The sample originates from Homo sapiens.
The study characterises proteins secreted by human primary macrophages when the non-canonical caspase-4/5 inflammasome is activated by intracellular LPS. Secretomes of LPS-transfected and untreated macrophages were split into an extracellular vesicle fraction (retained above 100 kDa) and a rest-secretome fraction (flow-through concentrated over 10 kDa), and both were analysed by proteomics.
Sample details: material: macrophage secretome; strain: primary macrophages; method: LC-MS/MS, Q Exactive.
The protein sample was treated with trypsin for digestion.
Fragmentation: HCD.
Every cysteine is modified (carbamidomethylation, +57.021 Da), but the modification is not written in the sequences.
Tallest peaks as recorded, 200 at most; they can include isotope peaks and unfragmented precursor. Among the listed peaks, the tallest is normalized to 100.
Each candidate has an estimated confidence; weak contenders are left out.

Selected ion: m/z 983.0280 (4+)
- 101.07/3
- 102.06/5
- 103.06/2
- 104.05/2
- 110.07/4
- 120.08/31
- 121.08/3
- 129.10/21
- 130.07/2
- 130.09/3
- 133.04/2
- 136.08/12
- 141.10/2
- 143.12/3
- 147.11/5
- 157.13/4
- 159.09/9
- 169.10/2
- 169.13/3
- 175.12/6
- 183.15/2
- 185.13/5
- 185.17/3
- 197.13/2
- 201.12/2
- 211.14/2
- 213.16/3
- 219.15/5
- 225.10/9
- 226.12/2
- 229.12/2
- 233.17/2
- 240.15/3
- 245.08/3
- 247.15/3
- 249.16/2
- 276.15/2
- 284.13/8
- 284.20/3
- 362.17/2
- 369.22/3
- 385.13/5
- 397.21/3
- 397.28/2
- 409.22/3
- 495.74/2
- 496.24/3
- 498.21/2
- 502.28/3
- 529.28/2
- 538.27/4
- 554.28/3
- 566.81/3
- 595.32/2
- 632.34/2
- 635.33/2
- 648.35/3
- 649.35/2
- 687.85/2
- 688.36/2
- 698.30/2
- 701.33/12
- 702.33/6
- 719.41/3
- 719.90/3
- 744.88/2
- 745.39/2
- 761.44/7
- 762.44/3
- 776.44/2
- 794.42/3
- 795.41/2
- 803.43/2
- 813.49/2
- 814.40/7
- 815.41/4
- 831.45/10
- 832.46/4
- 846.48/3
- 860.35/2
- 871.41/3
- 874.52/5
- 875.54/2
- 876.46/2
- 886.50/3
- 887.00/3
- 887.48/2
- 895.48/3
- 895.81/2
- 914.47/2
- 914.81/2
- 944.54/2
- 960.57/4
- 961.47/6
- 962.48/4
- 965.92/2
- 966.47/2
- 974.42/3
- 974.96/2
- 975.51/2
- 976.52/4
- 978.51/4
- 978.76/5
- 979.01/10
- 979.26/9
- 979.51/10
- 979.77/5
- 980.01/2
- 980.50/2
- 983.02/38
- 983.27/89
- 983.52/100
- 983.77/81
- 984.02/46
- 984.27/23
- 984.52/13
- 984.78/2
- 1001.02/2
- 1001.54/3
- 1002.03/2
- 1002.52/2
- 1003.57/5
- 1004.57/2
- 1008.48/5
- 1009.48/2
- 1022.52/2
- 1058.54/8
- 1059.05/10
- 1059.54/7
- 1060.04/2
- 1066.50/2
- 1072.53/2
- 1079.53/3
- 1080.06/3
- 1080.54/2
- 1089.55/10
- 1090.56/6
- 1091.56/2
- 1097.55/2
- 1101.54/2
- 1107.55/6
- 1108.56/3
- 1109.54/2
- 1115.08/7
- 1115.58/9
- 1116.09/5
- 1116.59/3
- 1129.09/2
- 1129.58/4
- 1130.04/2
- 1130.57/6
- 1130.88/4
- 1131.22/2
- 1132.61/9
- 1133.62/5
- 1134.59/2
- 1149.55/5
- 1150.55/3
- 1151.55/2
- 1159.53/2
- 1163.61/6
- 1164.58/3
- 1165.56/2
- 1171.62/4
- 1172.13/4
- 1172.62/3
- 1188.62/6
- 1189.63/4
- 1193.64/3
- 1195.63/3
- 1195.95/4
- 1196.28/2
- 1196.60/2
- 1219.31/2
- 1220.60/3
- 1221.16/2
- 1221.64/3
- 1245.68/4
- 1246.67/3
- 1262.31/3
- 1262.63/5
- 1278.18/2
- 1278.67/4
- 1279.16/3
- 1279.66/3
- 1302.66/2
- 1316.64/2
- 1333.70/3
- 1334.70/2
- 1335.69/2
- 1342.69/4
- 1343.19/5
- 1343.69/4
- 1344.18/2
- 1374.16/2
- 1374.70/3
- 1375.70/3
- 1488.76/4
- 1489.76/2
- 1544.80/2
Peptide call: RYTLNILEEIGGGQKVNDDIIVN[Deamidated]WVNETLREAKK
Probability correct: 60%
Lower-ranked matches: RYTLNILEEIGGGQKVNDDIIVNWVN[Deamidated]ETLREAKK (30%)
Protein match: Plastin-2 (LCP1, P13796) | Location: 501-534
Assigned peaks (top candidate): 129.10: y1-H2O, 136.08: Imm-Y, 1059.05: b19^2+ M+1, 979.51: precursor-NH3^4+ M+3, 979.01: precursor-NH3^4+ M+1, 159.09: Imm-W, 1132.61: b9, 1115.58: b20^2+ M+1, 979.26: precursor-NH3^4+ M+2, 1058.54: b19^2+, 761.44: b6, 1115.08: b20^2+, 1059.54: b19^2+ M+2, 1003.57: b8, 978.76: precursor-NH3^4+, 1116.09: b20^2+ M+2, 1343.19: y24^2+ M+1, 1133.62: b9 M+1, 874.52: b7, 102.06: Imm-E, 147.11: y1, 1278.67: b23^2+, 978.51: precursor-H2O^4+, 1129.58: y19^2+ M+1, 1245.68: b10, 1488.76: y12, 1342.69: y24^2+, 1343.69: y24^2+ M+2, 1171.62: b21^2+, 130.09: y1-NH3, 648.35: b5, 887.00: b16^2+ M+1, 101.07: Imm-Q, 1116.59: b20^2+ M+3, 762.44: b6 M+1, 502.28: b8^2+, 895.48: y24^3+, 886.50: b16^2+, 1333.70: y24-H2O^2+, 566.81: b9^2+, 794.42: y13^2+, 895.81: y24^3+ M+1, 1129.09: y19^2+, 1489.76: y12 M+1, 1344.18: y24^2+ M+3, 1004.57: b8 M+1, 1060.04: b19^2+ M+3, 876.46: y23^3+, 1544.80: b14, 1001.02: b18^2+, 1221.16: b22^2+